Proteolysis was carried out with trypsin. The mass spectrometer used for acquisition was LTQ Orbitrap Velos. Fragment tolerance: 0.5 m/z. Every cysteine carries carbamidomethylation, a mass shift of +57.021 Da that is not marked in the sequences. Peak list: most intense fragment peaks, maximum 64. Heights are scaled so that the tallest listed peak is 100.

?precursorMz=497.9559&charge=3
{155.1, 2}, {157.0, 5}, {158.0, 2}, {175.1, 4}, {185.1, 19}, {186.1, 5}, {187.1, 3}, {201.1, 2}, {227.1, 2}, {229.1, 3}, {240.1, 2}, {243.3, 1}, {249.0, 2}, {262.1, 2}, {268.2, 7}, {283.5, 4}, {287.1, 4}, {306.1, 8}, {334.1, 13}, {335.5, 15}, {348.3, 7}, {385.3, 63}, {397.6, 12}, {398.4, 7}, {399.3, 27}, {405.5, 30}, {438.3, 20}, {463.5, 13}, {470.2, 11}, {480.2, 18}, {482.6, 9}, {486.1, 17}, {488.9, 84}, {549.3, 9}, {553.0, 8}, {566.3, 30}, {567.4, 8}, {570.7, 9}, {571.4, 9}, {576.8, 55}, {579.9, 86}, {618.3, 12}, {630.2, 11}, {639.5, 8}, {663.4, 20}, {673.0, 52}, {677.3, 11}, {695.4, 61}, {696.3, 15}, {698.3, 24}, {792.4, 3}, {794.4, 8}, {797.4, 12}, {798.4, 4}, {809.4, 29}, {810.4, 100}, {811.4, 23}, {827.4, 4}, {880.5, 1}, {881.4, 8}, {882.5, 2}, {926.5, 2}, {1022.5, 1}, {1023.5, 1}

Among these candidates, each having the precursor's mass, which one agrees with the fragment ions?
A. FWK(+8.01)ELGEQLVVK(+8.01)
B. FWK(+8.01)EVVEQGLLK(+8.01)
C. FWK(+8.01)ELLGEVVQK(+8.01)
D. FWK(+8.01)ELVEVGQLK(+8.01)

B - FWK(+8.01)EVVEQGLLK(+8.01). Matched b and y ion counts: 8 for A, 19 for B, 9 for C and 9 for D.

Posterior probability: 0.99
Fragment matches: 155.1 = y1, 268.2 = y2, 306.1 = a2, 334.1 = b2, 348.3 = y6 2+, 397.6 = y7 2+, 399.3 = b6 2+, 438.3 = y4, 463.5 = b7 2+, 470.2 = b3, 549.3 = y5-NH3, 566.3 = y5, 567.4 = y5 isotope, 579.9 = y10 2+, 673.0 = y11 2+, 677.3 = y6-H2O, 695.4 = y6, 696.3 = y6 isotope, 698.3 = b5, 794.4 = y7, 797.4 = b6, 798.4 = b6 isotope, 926.5 = b7, 1022.5 = y9